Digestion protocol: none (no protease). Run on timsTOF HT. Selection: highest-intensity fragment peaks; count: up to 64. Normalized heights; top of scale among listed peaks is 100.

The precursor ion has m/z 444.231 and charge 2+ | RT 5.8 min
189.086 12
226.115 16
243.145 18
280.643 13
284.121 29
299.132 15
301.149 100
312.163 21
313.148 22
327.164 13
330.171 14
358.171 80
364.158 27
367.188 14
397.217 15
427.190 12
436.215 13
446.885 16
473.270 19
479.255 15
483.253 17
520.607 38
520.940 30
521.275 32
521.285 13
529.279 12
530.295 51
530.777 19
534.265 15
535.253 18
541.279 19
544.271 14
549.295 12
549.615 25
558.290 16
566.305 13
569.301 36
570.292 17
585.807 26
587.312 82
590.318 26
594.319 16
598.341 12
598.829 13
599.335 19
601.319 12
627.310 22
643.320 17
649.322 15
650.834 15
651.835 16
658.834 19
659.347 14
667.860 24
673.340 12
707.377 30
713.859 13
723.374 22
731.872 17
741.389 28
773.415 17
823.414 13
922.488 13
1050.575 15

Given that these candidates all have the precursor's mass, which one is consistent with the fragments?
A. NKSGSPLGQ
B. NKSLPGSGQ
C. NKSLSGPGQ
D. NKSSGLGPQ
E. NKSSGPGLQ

NKSLSGPGQ, candidate C. Count of matched b and y ions: 5 for A, 5 for B, 9 for C, 7 for D and 5 for E.

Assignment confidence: 99%
Explained peaks: 301.149: y3, 358.171: y4, 558.290: y6, 773.415: y8, 243.145: b2, 330.171: b3, 530.295: b5, 587.312: b6, 741.389: b8, 284.121: y3-NH3, 427.190: y5-H2O, 627.310: y7-H2O, 226.115: b2-NH3, 312.163: b3-H2O, 313.148: b3-NH3, 569.301: b6-H2O, 570.292: b6-NH3, 723.374: b8-H2O